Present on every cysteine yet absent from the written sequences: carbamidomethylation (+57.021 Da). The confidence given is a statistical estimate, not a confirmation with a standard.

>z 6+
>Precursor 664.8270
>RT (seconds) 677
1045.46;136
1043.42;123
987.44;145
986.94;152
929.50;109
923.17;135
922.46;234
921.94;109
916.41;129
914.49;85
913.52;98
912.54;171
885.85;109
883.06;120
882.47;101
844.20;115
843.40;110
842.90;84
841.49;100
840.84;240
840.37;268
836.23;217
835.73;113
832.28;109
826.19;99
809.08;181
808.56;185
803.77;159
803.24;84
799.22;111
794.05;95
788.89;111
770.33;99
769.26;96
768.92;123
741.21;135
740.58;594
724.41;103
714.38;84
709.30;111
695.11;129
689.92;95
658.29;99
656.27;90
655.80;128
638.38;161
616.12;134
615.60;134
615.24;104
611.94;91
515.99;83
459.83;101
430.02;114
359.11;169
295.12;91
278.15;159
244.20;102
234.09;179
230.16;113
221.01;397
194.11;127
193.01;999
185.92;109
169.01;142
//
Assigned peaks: 234.09 = y2, 832.28 = y8, 929.50 = y9, 221.01 = b2, 278.15 = b3, 193.01 = a2, 921.94 = b19++ or y17++
Top candidate: GYGYGQGAGTLSTDKGESLGIKHEEAPGHRPTTNPNASK with an M+1 precursor - probable, 90%
Cleavages seen: 5 of 38 | Species: Homo sapiens | Order not fixed by the main ion series: G1-Y2, Y4-R30, T32-A37, S38-K39

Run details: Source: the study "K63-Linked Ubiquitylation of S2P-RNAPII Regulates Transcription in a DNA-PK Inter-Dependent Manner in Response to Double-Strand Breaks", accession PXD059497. The sample material stems from Homo sapiens. Conditions of this sample: strain: U2OS; material: cell lysate immunoprecipitate; treatment: neocarzinostatin; time: 2 h; antibody: control IgG; extract: immunoprecipitation, on-bead digestion. Protease: trypsin. Precursors were fragmented using HCD; instrument: Orbitrap Fusion Lumos. Low-resolution MS/MS; allow 0.5 m/z on fragment masses.